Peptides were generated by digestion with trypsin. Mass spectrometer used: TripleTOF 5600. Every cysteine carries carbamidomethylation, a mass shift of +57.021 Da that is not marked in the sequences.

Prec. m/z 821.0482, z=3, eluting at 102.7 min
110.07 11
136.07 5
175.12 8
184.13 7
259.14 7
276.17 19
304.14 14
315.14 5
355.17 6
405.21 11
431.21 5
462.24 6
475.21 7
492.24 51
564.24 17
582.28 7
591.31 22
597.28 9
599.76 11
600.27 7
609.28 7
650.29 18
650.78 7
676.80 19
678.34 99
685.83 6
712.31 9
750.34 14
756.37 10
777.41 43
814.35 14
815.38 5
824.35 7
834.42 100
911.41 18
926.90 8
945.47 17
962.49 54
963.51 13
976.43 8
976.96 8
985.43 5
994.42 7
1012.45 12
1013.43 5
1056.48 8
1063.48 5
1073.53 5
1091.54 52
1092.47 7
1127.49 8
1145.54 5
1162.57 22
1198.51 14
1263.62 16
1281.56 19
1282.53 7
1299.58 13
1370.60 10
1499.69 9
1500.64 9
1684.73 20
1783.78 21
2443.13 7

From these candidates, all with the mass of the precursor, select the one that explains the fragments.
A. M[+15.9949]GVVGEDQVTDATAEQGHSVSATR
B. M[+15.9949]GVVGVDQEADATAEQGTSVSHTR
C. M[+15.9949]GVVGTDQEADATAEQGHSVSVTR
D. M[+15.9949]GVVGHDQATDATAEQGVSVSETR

Option D. How many b and y ions does each candidate match? 4 for A, 3 for B, 3 for C and 28 for D.

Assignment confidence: almost certain
Fragment annotation: y1 = 175.12, y2 = 276.17, y3 = 405.21, y4 = 492.24, y5 = 591.31, y6 = 678.34, y7 = 777.41, y8 = 834.42, y9 = 962.49, y10 = 1091.54, y11 = 1162.57, y12 = 1263.62, b3 = 304.14, b6 = 597.28, b7 = 712.31, b9 = 911.41, b10 = 1012.45, b11 = 1127.49, b11^2 = 564.24, b12 = 1198.51, b12^2 = 599.76, b13 = 1299.58, b13^2 = 650.29, b14 = 1370.60, b16^2 = 814.35, b17 = 1684.73, b18 = 1783.78, b20^2 = 985.43, y2-NH3 = 259.14, y4-NH3 = 475.21, y9-NH3 = 945.47, y10-H2O = 1073.53, y11-NH3 = 1145.54, b11-CH4SO = 1063.48, b13-H2O = 1281.56, b13-NH3 = 1282.53, b14-H2O^2 = 676.80, b19-H2O^2 = 926.90, b20-H2O^2 = 976.43, parent-NH3^3 = 815.38, Imm-H = 110.07